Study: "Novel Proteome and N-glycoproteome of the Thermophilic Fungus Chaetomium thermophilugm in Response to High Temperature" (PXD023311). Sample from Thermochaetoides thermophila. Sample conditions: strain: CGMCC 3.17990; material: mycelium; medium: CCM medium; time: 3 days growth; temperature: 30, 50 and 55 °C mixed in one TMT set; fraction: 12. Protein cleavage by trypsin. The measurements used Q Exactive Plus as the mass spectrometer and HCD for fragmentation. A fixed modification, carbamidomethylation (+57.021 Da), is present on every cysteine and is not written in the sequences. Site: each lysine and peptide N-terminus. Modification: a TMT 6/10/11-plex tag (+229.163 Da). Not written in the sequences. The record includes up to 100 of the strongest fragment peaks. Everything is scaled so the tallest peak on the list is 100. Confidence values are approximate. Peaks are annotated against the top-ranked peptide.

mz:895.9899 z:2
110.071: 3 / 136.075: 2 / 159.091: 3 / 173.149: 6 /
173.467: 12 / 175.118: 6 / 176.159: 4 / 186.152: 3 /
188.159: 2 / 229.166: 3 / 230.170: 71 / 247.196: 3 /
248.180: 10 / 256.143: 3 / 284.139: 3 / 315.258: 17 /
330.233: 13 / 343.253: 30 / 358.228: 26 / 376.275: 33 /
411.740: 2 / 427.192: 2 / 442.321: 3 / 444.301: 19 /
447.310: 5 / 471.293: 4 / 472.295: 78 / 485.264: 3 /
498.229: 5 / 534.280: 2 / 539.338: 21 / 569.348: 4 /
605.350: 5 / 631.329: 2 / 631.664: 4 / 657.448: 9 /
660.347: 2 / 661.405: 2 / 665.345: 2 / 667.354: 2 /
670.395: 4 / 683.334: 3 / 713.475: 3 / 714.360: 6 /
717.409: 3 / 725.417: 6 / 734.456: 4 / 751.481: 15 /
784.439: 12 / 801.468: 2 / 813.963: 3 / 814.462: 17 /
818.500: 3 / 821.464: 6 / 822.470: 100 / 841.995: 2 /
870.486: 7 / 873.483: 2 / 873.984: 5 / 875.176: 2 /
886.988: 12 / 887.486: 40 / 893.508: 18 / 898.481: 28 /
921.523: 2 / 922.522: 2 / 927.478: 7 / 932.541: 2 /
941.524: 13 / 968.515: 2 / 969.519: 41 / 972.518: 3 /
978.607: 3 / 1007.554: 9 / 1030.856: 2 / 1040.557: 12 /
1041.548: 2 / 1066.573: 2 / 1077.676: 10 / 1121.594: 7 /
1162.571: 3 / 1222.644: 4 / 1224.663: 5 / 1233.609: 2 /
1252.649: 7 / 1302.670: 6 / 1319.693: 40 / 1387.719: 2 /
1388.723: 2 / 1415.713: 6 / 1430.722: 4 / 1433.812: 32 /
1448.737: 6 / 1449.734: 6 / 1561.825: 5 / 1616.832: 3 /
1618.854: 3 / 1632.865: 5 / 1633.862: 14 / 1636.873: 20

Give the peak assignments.
136.075  immonium Y
159.091  immonium W
230.170  cleaved tag
256.143  int. PW-CO
284.139  int. PW
315.258  a1
343.253  b1
376.275  y1
427.192  int. PTNN
444.301  a2
472.295  b2
498.229  int. PTNNA
539.338  y2
569.348  b3
660.347  y9++
670.395  b4
725.417  y3
784.439  b5
822.470  y4
870.486  a6
886.988  precursor-H2O++
887.486  precursor-NH3++
893.508  y5
898.481  b6
941.524  a7
969.519  b7
1007.554  y6
1066.573  b8
1121.594  y7
1222.644  y8
1224.663  a9
1252.649  b9
1302.670  y9-NH3
1319.693  y9
1387.719  a10
1388.723  a10 isotope
1415.713  b10
1430.722  y10-H2O
1448.737  y10
1449.734  y10 isotope

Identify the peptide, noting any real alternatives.
LEPTNNAPWYK
Probability correct: 99%
Other contenders: none found

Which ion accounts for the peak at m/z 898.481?
The ion b6 accounts for m/z 898.481: the first 6 residues (LEPTNN), charge 1+.

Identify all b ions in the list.
b1, b2, b3, b4, b5, b6, b7, b8, b9 and b10.